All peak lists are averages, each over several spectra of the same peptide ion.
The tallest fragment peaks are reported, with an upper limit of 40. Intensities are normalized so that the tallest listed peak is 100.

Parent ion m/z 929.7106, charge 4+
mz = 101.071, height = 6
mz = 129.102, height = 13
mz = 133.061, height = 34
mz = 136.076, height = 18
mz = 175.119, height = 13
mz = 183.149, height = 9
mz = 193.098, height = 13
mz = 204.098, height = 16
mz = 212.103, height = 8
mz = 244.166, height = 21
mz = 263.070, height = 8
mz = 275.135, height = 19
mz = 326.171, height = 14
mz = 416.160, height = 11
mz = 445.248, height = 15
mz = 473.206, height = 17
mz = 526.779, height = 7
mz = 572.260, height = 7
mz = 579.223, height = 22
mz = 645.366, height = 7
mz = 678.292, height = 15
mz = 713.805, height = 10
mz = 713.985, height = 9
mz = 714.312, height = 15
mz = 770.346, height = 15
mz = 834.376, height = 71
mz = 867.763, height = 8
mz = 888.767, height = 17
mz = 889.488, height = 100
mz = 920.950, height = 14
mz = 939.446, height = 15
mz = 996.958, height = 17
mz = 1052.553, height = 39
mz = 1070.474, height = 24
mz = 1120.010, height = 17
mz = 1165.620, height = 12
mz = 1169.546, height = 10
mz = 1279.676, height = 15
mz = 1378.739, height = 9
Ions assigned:
y1	175.119
y6	645.366
y8	889.488
y8++	445.248
y9	1052.553
y9++	526.779
y11	1279.676
y12	1378.739
b12++	713.805
b13++	770.346
b14++	834.376
b16++	939.446
b17++	996.958
b18++	1070.474
b18+++	713.985
b19++	1120.010
b20++	1169.546
b23+++	888.767
int DM(+15.99)	263.070
int PID	326.171
int PIDM(+15.99)	473.206
Imm-Q	101.071
Imm-Y	136.076
b18+++ M+1	714.312
Best match: RGQDDAIM(+15.99)EEHQIQPIDM(+15.99)VVVNLYPFAQTVAR
Match probability: 0.90
Competing matches: none
Mods: oxidation on M8 and oxidation on M18
Molecular formula: C161H255N45O52S2
Calculated monoisotopic mass: 3714.8134 Da
Backbone bonds with an ion: 13 of 31
Taxon: Escherichia coli

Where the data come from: Derived from Escherichia coli. Fragmentation by HCD.